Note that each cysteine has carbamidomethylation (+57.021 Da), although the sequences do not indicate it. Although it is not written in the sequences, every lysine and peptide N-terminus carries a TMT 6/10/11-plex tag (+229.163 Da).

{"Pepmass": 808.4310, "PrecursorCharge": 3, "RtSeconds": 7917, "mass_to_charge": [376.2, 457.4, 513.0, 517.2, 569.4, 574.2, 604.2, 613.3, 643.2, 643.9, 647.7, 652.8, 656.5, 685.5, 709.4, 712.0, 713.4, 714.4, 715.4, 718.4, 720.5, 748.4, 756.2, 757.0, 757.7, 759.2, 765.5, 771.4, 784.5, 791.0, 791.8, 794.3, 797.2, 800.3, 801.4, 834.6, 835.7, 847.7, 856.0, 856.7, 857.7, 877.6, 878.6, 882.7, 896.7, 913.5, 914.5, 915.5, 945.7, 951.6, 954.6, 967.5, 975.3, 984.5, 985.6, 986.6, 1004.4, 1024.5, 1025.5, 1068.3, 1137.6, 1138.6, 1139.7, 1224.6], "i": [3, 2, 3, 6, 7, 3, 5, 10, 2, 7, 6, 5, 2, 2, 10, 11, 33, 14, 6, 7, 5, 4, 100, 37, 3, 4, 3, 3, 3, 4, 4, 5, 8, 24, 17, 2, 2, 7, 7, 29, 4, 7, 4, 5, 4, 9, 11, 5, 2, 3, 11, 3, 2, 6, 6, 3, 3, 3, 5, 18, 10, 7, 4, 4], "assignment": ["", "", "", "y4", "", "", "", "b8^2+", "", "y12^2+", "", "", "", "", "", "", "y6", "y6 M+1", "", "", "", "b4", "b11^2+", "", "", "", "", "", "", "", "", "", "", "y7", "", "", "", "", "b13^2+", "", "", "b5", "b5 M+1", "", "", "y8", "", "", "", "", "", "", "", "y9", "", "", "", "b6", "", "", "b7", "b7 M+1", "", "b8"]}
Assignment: NIYQEFLSSQALSPVNIDR, probability 0.99
Molecular formula: C105[13C]4H172N27[15N]O34; Theoretical neutral mass: 2422.2695 Da; Precursor mass error: +0.7 ppm; Share of listed intensity explained: 46%; Bond coverage: 10 of 18; Organism: Homo sapiens; Order not shown by the fragments: N1-Q4, S9-Q10, P14-V15, N16-R19

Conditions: This sample is of Homo sapiens origin. Experimental condition: fraction: 18. The proteins underwent trypsin digestion. Setup: Orbitrap Fusion Lumos, CID. Expect fragment mass errors of up to 0.5 m/z.